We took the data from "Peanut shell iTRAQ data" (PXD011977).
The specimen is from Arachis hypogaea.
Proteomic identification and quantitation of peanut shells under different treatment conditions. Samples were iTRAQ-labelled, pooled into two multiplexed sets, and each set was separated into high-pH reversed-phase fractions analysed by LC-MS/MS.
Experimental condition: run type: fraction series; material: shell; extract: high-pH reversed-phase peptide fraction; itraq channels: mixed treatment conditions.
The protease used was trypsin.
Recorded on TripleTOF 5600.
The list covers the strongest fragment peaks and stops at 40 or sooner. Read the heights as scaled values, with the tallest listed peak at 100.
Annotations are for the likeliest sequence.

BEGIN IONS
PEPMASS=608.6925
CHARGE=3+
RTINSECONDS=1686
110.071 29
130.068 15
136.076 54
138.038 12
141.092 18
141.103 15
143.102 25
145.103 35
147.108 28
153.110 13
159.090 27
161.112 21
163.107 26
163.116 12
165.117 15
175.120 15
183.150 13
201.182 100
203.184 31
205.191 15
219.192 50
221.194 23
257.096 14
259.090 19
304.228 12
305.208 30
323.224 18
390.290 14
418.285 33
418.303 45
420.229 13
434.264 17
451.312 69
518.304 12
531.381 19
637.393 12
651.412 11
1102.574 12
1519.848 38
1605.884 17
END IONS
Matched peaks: 451.312 y1, 637.393 y3, 518.304 y6 2+, 418.303 b1, 531.381 b2
Peptide call: (itraq8)-LLEELERGEK(itraq8)
Confidence: confident
Modified residues: an iTRAQ 8-plex tag on the N-terminus and an iTRAQ 8-plex tag on K10
Calculated monoisotopic mass: 1823.0614 Da
Mass error: -3.1 ppm
Share of listed intensity explained: 16%
Cleavages seen: 5 of 9